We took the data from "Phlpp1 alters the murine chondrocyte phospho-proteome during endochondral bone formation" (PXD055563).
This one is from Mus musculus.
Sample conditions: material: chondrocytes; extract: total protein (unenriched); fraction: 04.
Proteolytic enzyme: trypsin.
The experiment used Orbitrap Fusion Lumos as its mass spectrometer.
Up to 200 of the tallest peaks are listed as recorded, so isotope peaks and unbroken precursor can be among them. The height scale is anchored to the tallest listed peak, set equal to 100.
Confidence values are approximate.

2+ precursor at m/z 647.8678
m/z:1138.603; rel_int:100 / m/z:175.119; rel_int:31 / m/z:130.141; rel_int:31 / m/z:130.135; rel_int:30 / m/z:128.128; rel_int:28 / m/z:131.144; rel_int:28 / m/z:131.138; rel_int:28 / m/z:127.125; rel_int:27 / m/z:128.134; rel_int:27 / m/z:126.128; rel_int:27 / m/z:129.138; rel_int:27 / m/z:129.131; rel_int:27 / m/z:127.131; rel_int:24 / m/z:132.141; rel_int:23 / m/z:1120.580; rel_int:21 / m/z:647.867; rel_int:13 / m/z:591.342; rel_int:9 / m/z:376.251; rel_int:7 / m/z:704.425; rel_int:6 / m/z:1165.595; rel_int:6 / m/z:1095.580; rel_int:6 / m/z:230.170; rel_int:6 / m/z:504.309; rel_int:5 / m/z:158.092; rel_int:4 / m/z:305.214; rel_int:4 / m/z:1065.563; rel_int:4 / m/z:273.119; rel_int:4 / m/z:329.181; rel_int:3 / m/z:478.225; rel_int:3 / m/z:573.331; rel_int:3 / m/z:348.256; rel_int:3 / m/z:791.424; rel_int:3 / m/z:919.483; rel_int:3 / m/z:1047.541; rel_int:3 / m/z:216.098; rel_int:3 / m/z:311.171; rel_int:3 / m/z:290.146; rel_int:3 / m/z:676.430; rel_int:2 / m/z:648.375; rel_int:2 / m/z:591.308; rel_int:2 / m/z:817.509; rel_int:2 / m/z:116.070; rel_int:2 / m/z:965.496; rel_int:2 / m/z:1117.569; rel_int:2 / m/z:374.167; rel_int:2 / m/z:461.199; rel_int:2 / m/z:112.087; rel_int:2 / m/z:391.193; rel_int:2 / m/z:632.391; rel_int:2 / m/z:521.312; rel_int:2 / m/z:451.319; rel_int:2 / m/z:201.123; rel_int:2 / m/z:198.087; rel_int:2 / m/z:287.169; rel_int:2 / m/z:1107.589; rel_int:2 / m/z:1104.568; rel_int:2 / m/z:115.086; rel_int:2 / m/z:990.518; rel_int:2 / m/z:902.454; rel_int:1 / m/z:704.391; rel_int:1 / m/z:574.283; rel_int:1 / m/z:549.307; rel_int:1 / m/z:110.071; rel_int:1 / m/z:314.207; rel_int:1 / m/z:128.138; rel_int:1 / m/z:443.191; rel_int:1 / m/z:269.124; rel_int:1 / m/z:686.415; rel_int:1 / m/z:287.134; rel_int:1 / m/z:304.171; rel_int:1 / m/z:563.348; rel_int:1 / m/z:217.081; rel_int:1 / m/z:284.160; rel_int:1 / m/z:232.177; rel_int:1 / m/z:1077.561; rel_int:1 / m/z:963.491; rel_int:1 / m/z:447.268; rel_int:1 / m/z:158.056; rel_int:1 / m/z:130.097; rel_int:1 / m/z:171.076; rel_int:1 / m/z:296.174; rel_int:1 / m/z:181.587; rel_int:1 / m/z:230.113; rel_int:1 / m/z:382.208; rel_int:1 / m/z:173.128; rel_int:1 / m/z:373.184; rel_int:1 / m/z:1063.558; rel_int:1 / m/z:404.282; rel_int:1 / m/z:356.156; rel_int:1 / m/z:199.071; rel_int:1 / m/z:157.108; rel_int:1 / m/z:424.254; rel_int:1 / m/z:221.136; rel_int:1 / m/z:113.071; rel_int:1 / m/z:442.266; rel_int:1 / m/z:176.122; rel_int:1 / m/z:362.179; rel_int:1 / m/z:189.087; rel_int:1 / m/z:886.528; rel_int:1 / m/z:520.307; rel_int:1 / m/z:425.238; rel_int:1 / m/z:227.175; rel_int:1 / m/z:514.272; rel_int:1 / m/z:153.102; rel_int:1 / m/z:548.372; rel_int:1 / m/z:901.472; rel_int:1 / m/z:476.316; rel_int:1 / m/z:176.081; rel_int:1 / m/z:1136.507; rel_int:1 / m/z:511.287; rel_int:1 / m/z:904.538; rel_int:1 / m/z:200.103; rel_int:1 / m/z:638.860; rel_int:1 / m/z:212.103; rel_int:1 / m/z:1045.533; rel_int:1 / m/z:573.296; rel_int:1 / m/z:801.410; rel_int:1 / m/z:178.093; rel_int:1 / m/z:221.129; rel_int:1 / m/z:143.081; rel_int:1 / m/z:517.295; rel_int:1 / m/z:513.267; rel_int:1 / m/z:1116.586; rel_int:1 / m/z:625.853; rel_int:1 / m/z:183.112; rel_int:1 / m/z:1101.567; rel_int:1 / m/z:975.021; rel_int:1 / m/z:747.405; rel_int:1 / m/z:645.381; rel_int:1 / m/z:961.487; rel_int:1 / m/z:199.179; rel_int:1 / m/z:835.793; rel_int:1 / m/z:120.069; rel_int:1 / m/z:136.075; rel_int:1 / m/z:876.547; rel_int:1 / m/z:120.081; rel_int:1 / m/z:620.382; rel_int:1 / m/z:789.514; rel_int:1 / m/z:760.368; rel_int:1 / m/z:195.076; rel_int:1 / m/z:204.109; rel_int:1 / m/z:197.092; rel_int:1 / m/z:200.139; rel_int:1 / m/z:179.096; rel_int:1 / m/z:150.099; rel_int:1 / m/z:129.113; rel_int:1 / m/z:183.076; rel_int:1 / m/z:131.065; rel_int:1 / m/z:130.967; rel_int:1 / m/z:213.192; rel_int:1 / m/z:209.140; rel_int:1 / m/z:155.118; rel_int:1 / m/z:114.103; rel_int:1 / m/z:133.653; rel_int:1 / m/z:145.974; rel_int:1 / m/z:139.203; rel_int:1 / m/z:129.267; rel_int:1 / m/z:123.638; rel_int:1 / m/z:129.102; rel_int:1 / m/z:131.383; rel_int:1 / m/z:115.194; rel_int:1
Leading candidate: (tmtpro)-AQSLLSTDR
Chance of being right: 99%
Other candidates: none close
Formula: C48[13C]7H96N14[15N]2O19
Matched intensity: 67%
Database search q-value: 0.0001
Protein's organism: Mus musculus
Measured neutral mass: 1293.721 Da
Explained peaks:
112.087: immonium R-NH3
126.128: tag reporter
127.125: tag reporter
127.131: tag reporter
128.128: tag reporter
128.134: tag reporter
128.138: tag reporter
129.113: immonium R
129.131: tag reporter
129.138: tag reporter
130.135: tag reporter
130.141: tag reporter
131.138: tag reporter
131.144: tag reporter
132.141: tag reporter
157.108: y1-H2O+
158.092: y1-NH3+
175.119: y1+
176.122: y1+ isotope
273.119: y2-NH3+
290.146: y2+
305.214: whole tag
311.171: int(QSL-H2O)
314.207: int(SLL)
329.181: int(QSL)
348.256: a1+
373.184: y3-H2O+
374.167: y3-NH3+
376.251: b1+
391.193: y3+
442.266: int(QSLL)
461.199: y4-NH3+
476.316: a2+
478.225: y4+
504.309: b2+
563.348: a3+
573.296: y5-H2O+
573.331: b3-H2O+
574.283: y5-NH3+
591.308: y5+
591.342: b3+
638.860: precursor-H2O++
647.867: precursor++
676.430: a4+
686.415: b4-H2O+
704.391: y6+
704.425: b4+
789.514: a5+
791.424: y7+
817.509: b5+
876.547: a6+
886.528: b6-H2O+
901.472: y8-H2O+
902.454: y8-NH3+
904.538: b6+
919.483: y8+